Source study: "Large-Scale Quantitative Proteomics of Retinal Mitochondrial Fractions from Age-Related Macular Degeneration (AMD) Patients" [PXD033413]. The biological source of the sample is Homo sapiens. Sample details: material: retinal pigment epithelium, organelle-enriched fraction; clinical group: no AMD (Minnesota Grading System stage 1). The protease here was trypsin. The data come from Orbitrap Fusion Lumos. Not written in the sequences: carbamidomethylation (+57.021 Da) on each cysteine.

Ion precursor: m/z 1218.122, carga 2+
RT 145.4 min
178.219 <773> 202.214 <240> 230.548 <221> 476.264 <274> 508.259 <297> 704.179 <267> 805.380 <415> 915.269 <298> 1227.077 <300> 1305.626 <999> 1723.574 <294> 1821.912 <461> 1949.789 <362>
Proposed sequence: SSVIQVFQQLGCAVIDVDVMAR
Posterior probability: 0.60
Neutral mass: 2434.229 Da
Fragment ions: y12 at 1305.626; y16 at 1821.912; y7 at 805.380; y4 at 476.264